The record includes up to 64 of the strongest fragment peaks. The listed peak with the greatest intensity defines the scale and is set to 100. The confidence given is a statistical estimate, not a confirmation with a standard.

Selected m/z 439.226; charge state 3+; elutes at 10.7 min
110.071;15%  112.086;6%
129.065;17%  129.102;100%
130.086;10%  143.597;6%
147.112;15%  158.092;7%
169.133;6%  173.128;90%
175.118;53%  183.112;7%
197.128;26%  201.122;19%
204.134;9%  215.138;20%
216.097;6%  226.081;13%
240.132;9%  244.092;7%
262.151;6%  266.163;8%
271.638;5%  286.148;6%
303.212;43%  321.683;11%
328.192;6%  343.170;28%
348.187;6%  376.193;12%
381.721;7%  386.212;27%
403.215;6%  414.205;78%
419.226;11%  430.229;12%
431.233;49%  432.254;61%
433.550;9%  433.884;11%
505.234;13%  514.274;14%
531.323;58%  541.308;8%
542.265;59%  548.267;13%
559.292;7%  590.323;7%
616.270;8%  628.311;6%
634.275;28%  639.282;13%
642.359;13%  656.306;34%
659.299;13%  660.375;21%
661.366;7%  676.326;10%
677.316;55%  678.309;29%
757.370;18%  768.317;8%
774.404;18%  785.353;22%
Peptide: REGAQNEVEKR [very strong, 99%]
Chemical formula: C52H90N20O20
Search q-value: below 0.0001
Neutral mass: 1314.656 Da
Order taken from the database: R1-E2
Assignments:
m/z 112.086: imm R-NH3
m/z 129.065: internal GA
m/z 143.597: y2-NH3++
m/z 158.092: y1-NH3
m/z 175.118: y1
m/z 216.097: internal NE-CO
m/z 226.081: internal NE-H2O
m/z 244.092: internal NE
m/z 266.163: y4++
m/z 271.638: b5++
m/z 286.148: b2
m/z 303.212: y2
m/z 321.683: y5-H2O++
m/z 343.170: b3
m/z 386.212: a4
m/z 414.205: b4
m/z 432.254: y3
m/z 433.550: parent-NH3+++
m/z 433.884: parent-NH3+++ 13C
m/z 531.323: y4
m/z 542.265: b5
m/z 628.311: a6
m/z 639.282: b6-NH3
m/z 642.359: y5-H2O
m/z 656.306: b6
m/z 757.370: y6-NH3
m/z 768.317: b7-NH3
m/z 774.404: y6
m/z 785.353: b7

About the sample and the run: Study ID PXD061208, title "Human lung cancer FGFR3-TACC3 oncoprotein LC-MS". This one is from Homo sapiens. Experimental condition: strain: A549; material: cell lysate immunoprecipitate; extract: anti-FLAG immunoprecipitation. The protein sample was treated with trypsin for digestion. Instrument and fragmentation method: Orbitrap Exploris 480, HCD.